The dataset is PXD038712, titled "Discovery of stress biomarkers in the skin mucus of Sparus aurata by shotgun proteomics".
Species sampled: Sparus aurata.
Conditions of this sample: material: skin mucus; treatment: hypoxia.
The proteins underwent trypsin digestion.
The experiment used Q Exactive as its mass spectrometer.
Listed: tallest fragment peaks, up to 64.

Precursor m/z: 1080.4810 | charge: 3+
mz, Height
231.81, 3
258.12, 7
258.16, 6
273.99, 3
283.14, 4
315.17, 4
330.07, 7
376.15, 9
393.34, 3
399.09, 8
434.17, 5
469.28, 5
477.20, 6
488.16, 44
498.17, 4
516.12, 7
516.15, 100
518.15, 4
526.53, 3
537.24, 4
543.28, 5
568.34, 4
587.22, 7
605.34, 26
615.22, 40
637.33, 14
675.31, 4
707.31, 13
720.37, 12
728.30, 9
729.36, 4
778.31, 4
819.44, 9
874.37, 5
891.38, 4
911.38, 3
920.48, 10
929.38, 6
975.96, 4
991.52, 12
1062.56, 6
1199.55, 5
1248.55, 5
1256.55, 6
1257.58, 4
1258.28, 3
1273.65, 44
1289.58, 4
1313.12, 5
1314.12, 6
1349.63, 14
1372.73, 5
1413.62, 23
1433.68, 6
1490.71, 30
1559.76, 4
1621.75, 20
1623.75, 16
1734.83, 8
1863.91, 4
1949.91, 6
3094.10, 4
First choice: C(+39.99)DAWVINSMTESGAIMGC(+57.02)PNAATVDGC(+57.02)LKK, likely
Observed mass: 3238.421 Da
Explained peaks:
y5: 605.34
y6: 720.37
y7: 819.44
y8: 920.48
y9: 991.52
y10: 1062.56
y12: 1273.65
y12++: 637.33
y13: 1433.68
y14: 1490.71
y15: 1621.75
y16: 1734.83
y19: 1949.91
y23++: 1199.55
y25++: 1313.12
b3: 330.07
b4: 516.15
b5: 615.22
b6: 728.30
b8: 929.38
a4: 488.16
a5: 587.22
int(AW): 258.12
int(PNA): 283.14
int(INS): 315.17
int(NSMT): 434.17